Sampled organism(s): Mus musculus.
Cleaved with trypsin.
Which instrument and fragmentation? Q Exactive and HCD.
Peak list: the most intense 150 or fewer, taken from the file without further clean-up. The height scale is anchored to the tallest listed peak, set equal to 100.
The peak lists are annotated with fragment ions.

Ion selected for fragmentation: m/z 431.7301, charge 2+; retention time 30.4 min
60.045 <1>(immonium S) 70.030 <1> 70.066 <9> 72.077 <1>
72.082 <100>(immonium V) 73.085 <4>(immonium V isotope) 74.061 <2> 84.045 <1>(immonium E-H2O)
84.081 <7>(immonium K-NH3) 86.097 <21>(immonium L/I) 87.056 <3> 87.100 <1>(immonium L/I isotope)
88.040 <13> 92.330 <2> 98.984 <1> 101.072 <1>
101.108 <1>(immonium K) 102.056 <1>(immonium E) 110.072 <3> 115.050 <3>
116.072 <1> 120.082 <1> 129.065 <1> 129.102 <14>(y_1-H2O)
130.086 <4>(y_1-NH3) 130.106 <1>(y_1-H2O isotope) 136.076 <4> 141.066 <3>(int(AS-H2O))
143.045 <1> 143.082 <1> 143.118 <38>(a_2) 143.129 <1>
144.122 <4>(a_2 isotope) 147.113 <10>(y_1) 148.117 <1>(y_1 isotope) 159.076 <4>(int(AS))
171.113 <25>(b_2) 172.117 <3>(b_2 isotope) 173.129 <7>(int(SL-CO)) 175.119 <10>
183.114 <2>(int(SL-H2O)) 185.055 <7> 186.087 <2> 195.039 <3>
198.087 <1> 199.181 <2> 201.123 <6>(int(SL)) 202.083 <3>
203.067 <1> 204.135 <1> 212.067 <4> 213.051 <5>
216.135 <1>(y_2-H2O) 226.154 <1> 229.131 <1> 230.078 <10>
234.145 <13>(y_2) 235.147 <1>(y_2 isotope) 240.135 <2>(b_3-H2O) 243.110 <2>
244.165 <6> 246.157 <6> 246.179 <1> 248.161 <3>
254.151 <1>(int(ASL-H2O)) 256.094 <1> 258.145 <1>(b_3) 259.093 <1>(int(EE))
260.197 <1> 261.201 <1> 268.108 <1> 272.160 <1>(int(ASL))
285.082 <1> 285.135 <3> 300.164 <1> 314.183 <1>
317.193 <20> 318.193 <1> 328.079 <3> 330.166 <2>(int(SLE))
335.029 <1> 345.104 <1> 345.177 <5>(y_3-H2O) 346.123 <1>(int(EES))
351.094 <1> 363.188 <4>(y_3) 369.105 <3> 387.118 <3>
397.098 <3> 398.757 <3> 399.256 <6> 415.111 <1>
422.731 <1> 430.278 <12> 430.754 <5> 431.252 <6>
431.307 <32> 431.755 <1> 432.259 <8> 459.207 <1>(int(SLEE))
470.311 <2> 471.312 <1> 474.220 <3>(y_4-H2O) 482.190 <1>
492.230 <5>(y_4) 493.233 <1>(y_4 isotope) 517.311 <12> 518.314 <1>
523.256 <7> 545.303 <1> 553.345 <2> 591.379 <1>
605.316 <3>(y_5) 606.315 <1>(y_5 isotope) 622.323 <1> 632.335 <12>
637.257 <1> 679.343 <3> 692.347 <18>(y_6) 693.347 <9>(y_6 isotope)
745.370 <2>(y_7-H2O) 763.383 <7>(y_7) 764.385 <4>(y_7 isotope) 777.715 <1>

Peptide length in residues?
Its length is 8 residues.

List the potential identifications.
VASLEESK, 0.99
Probably mixed in: GGAGVGSMTK, charge 2, m/z 432.72; its peaks: b_2 115.050, b_3 186.087, b_4 243.110, y_2 248.161, y_5 523.256, y_6 622.323, y_7 679.343